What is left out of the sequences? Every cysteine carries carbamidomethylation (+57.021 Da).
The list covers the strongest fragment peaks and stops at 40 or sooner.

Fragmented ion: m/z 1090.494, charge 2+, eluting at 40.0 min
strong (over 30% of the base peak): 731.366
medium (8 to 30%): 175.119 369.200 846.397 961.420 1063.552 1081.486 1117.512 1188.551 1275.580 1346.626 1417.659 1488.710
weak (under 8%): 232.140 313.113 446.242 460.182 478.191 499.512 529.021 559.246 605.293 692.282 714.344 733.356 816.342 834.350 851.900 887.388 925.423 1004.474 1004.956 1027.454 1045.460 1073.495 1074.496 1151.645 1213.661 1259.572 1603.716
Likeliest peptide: GDGTFVDAAASAGVDDPHQHGR (0.99)
Chemical formula: C90H134N30O34
Calculated monoisotopic mass: 2178.9679 Da
Intensity explained: 79%
Organism: Homo sapiens
Order not fixed by the main ion series: G1-D2, G3-T4, G13-V14, P17-Q19
Peak annotations:
175.119 → y1
232.140 → y2
313.113 → b4-H2O
369.200 → y3
460.182 → b5-H2O
478.191 → b5
559.246 → b6-H2O
692.282 → b7
714.344 → y6-NH3
731.366 → y6
816.342 → b9-H2O
834.350 → b9
846.397 → y7
851.900 → y17^2
887.388 → b10-H2O
925.423 → y18^2
961.420 → y8
1004.474 → y20^2
1045.460 → b12-H2O
1081.486 → p-H2O^2
1117.512 → y10
1188.551 → y11
1275.580 → y12
1346.626 → y13
1417.659 → y14
1488.710 → y15
1603.716 → y16

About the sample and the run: Sample organism: Homo sapiens. Digestion: trypsin. Frag. method: HCD.